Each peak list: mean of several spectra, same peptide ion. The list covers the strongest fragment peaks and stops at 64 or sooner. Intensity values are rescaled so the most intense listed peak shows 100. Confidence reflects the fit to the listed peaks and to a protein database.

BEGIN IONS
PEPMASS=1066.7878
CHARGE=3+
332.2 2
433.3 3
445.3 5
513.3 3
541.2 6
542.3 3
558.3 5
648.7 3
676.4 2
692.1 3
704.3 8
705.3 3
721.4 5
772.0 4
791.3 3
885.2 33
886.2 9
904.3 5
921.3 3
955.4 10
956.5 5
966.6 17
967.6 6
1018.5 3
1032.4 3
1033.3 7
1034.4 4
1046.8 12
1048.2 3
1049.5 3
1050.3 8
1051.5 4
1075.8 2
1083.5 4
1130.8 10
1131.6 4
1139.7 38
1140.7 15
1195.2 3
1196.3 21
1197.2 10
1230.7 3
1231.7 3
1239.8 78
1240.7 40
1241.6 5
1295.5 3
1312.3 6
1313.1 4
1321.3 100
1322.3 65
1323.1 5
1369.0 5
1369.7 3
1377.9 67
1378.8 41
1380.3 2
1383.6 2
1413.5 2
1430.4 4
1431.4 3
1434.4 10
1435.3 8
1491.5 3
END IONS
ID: C[+57.0215]GNILYSLEGC[+57.0215]YPEC[+57.0215]SPDKPYFDEER
Confidence: 99%
Runners-up: none
Intensity explained: 62%
Bond coverage: 15 of 25
Protein match: Mucin-5B (MUC5B, Q98UI9)
Location: 1156-1181
Protein's organism: Gallus gallus
Peak labels:
y21++	1321.3
y20++	1239.8
y22++	1377.9
y18++	1139.7
y14++	885.2
y19++	1196.3
y15++	966.6
y16++	1046.8
y23++	1434.4
y7	955.4
y18-H2O++ or y18-NH3++	1130.8
b9	1050.3
b6-NH3	704.3
b5-NH3	541.2
b4	445.3
b6	721.4
y7 M+1	956.5
b5	558.3
y8	1083.5
b9 M+1	1051.5
y12++	772.0
b9-H2O	1032.4
y3	433.3
y10	1295.5
b8	921.3
b7-NH3	791.3
b6-NH3 M+1	705.3
b3	332.2
b23++	1383.6
b12-NH3	1413.5

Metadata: Sample origin: Gallus gallus. Fragmentation was carried out by CID. Low-resolution MS/MS; allow 0.5 m/z on fragment masses.